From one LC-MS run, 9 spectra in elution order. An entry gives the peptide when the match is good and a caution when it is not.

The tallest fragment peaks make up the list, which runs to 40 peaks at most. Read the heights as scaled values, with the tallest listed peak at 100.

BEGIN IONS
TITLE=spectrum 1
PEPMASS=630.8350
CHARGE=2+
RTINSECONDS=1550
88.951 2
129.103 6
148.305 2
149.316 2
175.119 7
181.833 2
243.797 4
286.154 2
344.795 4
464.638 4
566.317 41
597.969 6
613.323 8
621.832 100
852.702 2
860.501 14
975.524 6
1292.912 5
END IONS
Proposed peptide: ERDGSVVKNTR
How sure: 90%
Calculated mass: 1259.6582 Da; Taxon: Pseudomonas putida
Assigned peaks:
  175.119 y1
  286.154 b2
  566.317 y10^2+
  621.832 parent-18^2+
  860.501 y8
  975.524 y9

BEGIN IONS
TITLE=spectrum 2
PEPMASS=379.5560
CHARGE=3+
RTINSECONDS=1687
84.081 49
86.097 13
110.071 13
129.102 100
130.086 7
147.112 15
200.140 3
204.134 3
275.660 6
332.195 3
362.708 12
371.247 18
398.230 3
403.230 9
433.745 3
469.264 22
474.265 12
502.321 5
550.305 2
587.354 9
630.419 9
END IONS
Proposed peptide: AKAAAHLAAGAGK
How sure: 99%
Calculated mass: 1135.6462 Da; Taxon: Pseudomonas putida
Assigned peaks:
  84.081 immonium K-17
  86.097 immonium L/I
  110.071 immonium H
  129.102 y1-18
  130.086 y1-17
  147.112 y1
  200.140 b2
  204.134 y2
  275.660 b6^2+
  332.195 y4
  362.708 y8^2+
  398.230 y9^2+
  403.230 y5
  433.745 y10^2+
  469.264 y11^2+
  474.265 y6
  550.305 b6
  587.354 y7

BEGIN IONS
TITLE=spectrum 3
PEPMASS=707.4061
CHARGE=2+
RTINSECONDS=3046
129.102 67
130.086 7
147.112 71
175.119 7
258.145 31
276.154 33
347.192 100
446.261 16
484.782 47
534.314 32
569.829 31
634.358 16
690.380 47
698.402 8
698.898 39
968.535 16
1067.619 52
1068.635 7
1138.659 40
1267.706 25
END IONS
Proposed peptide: TKDRAPSVLVAEK
How sure: 90%
Calculated mass: 1412.7987 Da; Taxon: Pseudomonas putida
Assigned peaks:
  129.102 y1-18
  130.086 y1-17
  147.112 y1
  258.145 y2-18
  276.154 y2
  347.192 y3
  446.261 y4
  484.782 b9^2+
  534.314 b10^2+
  569.829 b11^2+
  634.358 b12^2+
  698.402 parent-18^2+
  698.898 parent-17^2+
  968.535 b9
  1067.619 b10
  1138.659 b11
  1267.706 b12

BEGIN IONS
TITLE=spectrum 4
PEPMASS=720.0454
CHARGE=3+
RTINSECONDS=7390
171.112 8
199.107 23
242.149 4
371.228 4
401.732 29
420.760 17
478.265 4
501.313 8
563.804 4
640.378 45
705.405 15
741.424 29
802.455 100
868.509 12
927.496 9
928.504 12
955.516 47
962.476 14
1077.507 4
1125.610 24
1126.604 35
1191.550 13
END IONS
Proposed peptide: KMGKNPIVVNDC(+57.02)PGFLVNR
How sure: 90%
Calculated mass: 2157.1187 Da; Taxon: Pseudomonas putida
Assigned peaks:
  401.732 y7^2+
  501.313 y4
  705.405 y6
  802.455 y7
  868.509 b8
  962.476 y8
  1077.507 y9
  1191.550 y10

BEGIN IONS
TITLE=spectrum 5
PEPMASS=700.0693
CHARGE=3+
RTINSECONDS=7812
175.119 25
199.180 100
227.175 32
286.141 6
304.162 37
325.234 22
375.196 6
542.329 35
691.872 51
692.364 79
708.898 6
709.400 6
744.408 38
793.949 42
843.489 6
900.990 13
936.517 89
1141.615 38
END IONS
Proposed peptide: LIADVVAFKGPHINHLTPR
How sure: 90%
Calculated mass: 2097.1847 Da; Taxon: Pseudomonas putida
Assigned peaks:
  175.119 y1
  199.180 a2
  227.175 b2
  286.141 int. ADV
  708.898 y12^2+
  709.400 y12^2+ isotope
  744.408 y13^2+
  793.949 y14^2+
  843.489 y15^2+
  900.990 y16^2+
  936.517 y17^2+
  1141.615 y10

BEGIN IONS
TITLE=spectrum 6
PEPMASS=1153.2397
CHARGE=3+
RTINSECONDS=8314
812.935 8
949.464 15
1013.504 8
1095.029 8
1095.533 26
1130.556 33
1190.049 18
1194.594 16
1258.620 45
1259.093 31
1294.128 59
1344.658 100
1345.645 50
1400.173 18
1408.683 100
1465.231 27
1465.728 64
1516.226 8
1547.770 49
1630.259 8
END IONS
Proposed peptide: VVDNTLQTAQQAYEASNPAPVRQEQPAVNYR
How sure: 90%
Calculated mass: 3456.7022 Da; Taxon: Pseudomonas putida
Assigned peaks:
  812.935 y14^2+
  1013.504 y18^2+
  1095.029 y19^2+
  1130.556 y20^2+
  1194.594 y21^2+
  1258.620 y22^2+
  1294.128 y23^2+
  1344.658 y24^2+
  1400.173 y25-17^2+
  1408.683 y25^2+
  1465.231 y26^2+
  1465.728 y26^2+ isotope
  1630.259 y29^2+

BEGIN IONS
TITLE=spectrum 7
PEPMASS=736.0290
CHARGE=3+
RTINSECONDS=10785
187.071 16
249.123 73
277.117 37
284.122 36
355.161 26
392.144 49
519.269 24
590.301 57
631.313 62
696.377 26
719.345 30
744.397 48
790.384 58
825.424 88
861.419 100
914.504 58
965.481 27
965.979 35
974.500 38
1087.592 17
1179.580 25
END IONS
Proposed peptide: FEDLENDQKLLAAEAWSAR
How sure: 99%
Calculated mass: 2205.0702 Da; Taxon: Pseudomonas putida
Assigned peaks:
  249.123 a2
  277.117 b2
  392.144 b3
  519.269 y4
  590.301 y5
  719.345 y6
  790.384 y7
  861.419 y8
  965.481 y17^2+
  965.979 y17^2+ isotope
  974.500 y9
  1087.592 y10
Apparently also in the isolation window: HINFAIEPGEAIGIIGQNGAGK (3+), giving y7 631.313, b6 696.377, y8 744.397, b7 825.424, y10 914.504, b11 1179.580

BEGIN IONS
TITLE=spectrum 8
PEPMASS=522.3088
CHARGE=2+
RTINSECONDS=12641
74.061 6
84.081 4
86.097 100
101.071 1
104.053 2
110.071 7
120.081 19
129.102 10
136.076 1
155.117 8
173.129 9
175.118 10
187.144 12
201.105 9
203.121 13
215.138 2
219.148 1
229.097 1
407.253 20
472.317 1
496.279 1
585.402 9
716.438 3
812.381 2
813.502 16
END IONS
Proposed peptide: VMPMLALLR
How sure: 99%
Calculated mass: 1042.6031 Da; Taxon: Pseudomonas putida
Assigned peaks:
  86.097 immonium L/I
  104.053 immonium M
  175.118 y1
  201.105 int. MP-28
  203.121 a2
  229.097 int. MP
  407.253 y7^2+
  472.317 y4
  585.402 y5
  716.438 y6
  813.502 y7

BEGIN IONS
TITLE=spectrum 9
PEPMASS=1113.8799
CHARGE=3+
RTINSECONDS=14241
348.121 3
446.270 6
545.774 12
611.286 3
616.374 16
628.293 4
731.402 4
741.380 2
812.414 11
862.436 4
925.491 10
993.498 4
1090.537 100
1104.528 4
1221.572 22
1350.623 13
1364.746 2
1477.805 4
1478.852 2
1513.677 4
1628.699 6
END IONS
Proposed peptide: EAIDQALALKPDVITM(+15.99)DYEM(+15.99)PTMDGITAVR
How sure: 80%
Could also be: EAIDQALALKPDVITMDYEM(+15.99)PTM(+15.99)DGITAVR - 5%; none of these - 15%
The peaks do not settle the modification site.
Assigned peaks (best match):
  348.121 int. TMD
  446.270 y4
  616.374 y6
  628.293 b6
  731.402 y7
  741.380 b7
  812.414 b8
  862.436 y8
  925.491 b9
  993.498 b18-18^2+
  1364.746 b13
  1477.805 b14

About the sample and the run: Sample origin: Pseudomonas putida KT2440. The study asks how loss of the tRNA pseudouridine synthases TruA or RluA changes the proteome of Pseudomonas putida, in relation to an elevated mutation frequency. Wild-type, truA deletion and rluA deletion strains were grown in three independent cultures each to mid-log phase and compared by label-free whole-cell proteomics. The sample: strain: PaW85 (KT2440 isogenic); material: whole cells; genotype: wild type; medium: M9 glucose + casamino acids; time: mid-log phase. Protease: trypsin. MS instrument: LTQ Orbitrap XL.